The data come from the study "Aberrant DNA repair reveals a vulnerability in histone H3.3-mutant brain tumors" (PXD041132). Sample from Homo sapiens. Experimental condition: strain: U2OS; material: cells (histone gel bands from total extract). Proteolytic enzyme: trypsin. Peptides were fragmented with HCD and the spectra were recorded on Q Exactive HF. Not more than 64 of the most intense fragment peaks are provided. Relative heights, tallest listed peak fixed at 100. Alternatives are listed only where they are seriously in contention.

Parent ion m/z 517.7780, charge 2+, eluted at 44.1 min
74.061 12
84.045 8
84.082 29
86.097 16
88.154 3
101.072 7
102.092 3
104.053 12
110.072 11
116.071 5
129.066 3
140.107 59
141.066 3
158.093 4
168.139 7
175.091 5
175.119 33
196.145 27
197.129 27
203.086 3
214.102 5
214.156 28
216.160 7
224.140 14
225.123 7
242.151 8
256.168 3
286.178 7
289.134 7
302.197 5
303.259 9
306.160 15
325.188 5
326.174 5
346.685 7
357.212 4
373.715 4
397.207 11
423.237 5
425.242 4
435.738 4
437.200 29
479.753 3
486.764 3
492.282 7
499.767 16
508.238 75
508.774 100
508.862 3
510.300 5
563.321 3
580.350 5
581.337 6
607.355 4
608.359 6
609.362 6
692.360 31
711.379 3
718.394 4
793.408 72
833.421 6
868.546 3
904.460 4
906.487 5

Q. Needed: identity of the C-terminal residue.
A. R, arginine.

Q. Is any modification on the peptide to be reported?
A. Yes, the peptide carries propionylation on K4.

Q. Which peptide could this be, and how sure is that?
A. QLTK[+56.0262]AMMR
ID confidence: probable

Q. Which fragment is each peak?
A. 74.06 = T immonium | 84.05 = Q-NH3 immonium | 86.10 = L/I immonium | 101.07 = a1 | 104.05 = M immonium | 158.09 = y1-NH3 | 175.09 = internal AM-CO | 175.12 = y1 | 203.09 = internal AM | 214.16 = a2 | 224.14 = b2-H2O | 225.12 = b2-NH3 | 242.15 = b2 | 256.17 = internal K[+56.0262]A | 286.18 = internal TK[+56.0262] | 289.13 = y2-NH3 | 306.16 = y2 | 325.19 = b3-H2O | 326.17 = b3-NH3 | 346.69 = y5++ | 357.21 = internal TK[+56.0262]A | 397.21 = y6++ | 437.20 = y3 | 508.24 = y4 | 508.77 = precursor-H2O++ | 580.35 = b5-H2O | 692.36 = y5 | 793.41 = y6 | 906.49 = y7

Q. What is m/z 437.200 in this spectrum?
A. The m/z 437.200 peak is y3, meaning the last 3 residues (MMR), charge 1+.

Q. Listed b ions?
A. b2.

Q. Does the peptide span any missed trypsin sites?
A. It has none.